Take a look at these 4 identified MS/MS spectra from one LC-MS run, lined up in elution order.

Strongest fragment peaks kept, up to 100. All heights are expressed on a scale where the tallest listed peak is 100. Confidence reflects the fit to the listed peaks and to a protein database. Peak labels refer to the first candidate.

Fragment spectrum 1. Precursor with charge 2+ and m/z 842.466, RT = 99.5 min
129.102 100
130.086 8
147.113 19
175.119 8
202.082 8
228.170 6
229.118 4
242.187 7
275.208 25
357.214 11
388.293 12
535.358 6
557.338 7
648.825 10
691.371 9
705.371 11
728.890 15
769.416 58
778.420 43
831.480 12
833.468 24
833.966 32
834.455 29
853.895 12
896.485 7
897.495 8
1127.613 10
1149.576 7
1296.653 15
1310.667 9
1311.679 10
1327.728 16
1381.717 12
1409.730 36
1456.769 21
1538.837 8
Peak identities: 147.113 y(1) +K, 275.208 y(2) +K, 388.293 y(3) +L, 535.358 y(4) +F, 1127.613 y(9), 1327.728 y(11) +SL, 1456.769 y(12) +E, 728.890 y(12)^2, 778.420 y(13)^2 +V, 228.170 b(2) +KV, 357.214 b(3) +E, 557.338 b(5) +SL, 1149.576 b(10), 1296.653 b(11) +F, 648.825 b(11)^2, 1409.730 b(12) +L, 705.371 b(12)^2, 769.416 b(13)^2 +K, 129.102 y(1)-H2O, 130.086 y(1)-NH3, 833.468 p-H2O^2, 833.966 p-NH3^2, 229.118 int(VE), 242.187 int(LK)
Top hit: KVESLQEEIAFLKK plus a sodium ion in place of a proton (+21.982 Da), site not determined - 90%

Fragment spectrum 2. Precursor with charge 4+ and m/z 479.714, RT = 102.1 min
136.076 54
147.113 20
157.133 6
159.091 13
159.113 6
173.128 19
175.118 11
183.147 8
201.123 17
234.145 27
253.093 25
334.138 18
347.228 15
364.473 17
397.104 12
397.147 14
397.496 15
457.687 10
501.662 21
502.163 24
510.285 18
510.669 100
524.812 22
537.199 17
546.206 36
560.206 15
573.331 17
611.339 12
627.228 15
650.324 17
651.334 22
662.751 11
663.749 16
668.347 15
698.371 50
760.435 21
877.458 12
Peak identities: 147.113 y(1) +K, 234.145 y(2) +S, 347.228 y(3) +I, 611.339 y(5) +TY, 698.371 y(6) +S, 253.093 b(2) +HD, 397.147 b(4) +SG, 397.104 b(7)^2 +D[Cation:Ca]QD, 510.669 b(9)^2 +IN, 560.206 b(10)^2 +V, 501.662 b(9)-H2O^2, 173.128 int(IS-CO), 201.123 int(IS), 136.076 imm. Y, 502.163 b(9)-H2O^2 iso1
Top hit: HDSGDQDINVVSTYISK plus a calcium ion in place of two protons (+37.947 Da), site not determined - 90%

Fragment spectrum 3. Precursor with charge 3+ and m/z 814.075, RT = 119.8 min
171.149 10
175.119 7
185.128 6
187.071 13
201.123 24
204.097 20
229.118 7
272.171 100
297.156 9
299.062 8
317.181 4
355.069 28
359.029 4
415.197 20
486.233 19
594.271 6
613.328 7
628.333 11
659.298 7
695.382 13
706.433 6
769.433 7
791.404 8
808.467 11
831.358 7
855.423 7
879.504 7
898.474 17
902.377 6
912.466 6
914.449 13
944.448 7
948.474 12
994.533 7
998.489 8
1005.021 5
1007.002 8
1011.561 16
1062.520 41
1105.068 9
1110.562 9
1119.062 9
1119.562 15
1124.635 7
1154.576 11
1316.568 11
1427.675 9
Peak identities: 204.097 y(2) +AN, 317.181 y(3) +L, 613.328 y(6) +PAQ, 769.433 y(7) +R, 898.474 y(8) +E, 1011.561 y(9) +L, 1124.635 y(10) +I, 229.118 b(2) +DL, 415.197 b(3) +W, 486.233 b(4) +A, 944.448 b(8), 594.271 b(10)^2 +NE, 1316.568 b(11) +E, 914.449 b(15)^2, 998.489 b(17)^2 +PA, 1062.520 b(18)^2 +Q, 1119.062 b(19)^2 +L, 1154.576 b(20)^2 +A, 187.071 y(2)-NH3, 994.533 y(9)-NH3, 1110.562 b(19)-NH3^2, 201.123 a(2), 185.128 int(LA), 297.156 int(PAQ), 1119.562 b(19)^2 iso1
Top hit: DLWASKNENEEILERPAQLAN - 99%
PTMs: none

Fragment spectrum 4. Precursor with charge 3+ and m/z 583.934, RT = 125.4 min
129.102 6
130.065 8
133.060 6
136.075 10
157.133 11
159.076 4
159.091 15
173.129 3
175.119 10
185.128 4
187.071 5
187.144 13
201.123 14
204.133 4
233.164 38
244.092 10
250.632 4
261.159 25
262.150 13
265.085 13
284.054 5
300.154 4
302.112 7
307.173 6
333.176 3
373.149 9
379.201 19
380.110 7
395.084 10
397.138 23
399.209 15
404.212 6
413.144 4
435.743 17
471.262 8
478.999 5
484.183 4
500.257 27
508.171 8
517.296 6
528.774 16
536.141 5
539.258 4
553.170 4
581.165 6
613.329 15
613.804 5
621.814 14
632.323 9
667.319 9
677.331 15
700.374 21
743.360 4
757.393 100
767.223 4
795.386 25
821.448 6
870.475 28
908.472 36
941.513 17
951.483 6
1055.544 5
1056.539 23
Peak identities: 175.119 y(1) +R, 262.150 y(2) +S, 399.209 y(3) +H, 500.257 y(4) +T, 250.632 y(4)^2, 307.173 y(5)^2 +L, 700.374 y(6) +S, 757.393 y(7) +G, 379.201 y(7)^2, 870.475 y(8) +L, 435.743 y(8)^2, 941.513 y(9) +A, 471.262 y(9)^2, 1056.539 y(10) +D, 528.774 y(10)^2, 621.814 y(11)^2 +W, 743.360 y(13)^2 +DQ, 265.085 b(2) +IC[Trioxidation], 380.110 b(3) +D, 508.171 b(4) +Q, 677.331 y(12)-NH3^2, 157.133 int(AL-CO), 159.076 int(DA-CO), 173.129 int(SL-CO), 185.128 int(AL), 187.071 int(DA), 201.123 int(SL), 244.092 int(DQ), 300.154 int(DAL), 302.112 int(WD), 373.149 int(WDA), 395.084 int(C[Trioxidation]DQ), 581.165 int(C[Trioxidation]DQW), 159.091 imm. W
Top hit: IC[Trioxidation]DQWDALGSLTHSR - 90%
PTMs: trioxidation on C2

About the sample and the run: The sample material stems from Homo sapiens. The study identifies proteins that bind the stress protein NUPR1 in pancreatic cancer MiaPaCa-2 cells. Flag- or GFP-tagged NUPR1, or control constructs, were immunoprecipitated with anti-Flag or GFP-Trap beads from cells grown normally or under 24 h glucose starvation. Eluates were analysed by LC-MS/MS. Sample conditions: strain: MiaPaCa-2; material: cell lysate immunoprecipitate; genotype: Flag-NUPR1 overexpression; treatment: glucose starvation; time: 24 h; extract: anti-Flag immunoprecipitation. Protease: trypsin. Instrument = Q Exactive Plus; fragmentation = HCD.